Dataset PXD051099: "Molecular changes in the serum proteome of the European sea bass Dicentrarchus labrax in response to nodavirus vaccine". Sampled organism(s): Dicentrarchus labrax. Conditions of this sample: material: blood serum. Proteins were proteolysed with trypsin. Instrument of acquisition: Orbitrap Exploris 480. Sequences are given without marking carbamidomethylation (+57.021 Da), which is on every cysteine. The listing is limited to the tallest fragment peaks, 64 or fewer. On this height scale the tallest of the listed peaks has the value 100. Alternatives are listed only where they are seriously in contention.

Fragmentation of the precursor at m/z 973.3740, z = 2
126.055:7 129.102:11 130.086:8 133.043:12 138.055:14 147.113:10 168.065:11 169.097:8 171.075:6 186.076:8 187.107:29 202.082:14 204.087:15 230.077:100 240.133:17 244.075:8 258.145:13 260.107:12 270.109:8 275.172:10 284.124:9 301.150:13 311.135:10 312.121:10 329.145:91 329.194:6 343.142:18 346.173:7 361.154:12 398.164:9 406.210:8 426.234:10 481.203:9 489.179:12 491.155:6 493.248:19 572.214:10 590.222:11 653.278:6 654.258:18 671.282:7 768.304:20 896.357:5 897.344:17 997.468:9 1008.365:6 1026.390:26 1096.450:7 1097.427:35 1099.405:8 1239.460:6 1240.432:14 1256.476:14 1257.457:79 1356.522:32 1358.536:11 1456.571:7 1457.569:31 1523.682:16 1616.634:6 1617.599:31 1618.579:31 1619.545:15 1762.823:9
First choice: NDVCTVCAEEN[Deamidated]CSMQK
How sure: 98%
Modified residues: deamidation on N11
Formula: C73H120N22O32S4
Theoretical neutral mass: 1944.7322 Da
Matched intensity: 68%
From protein: NTR domain-containing protein (A0A8C4F0G1)
Location: 306-321
Protein's organism: Dicentrarchus labrax
Peaks accounted for: y1-H2O 129.102; y1-NH3 130.086; imm C(cam) 133.043; y1 147.113; a2 202.082; b2 230.077; y2-NH3 258.145; int. VC 260.107; y2 275.172; a3 301.150; b3-H2O 311.135; b3-NH3 312.121; b3 329.145; int. VCT-H2O 343.142; int. VCT 361.154; y3 406.210; b4 489.179; y4 493.248; b5-H2O 572.214; b5 590.222; y5 653.278; b6-H2O 671.282; y6 768.304; y7 897.344; y8-H2O 1008.365; y8 1026.390; y9 1097.427; y10-H2O 1239.460; y10-NH3 1240.432; y10 1257.457; y11 1356.522; y12 1457.569; y13 1617.599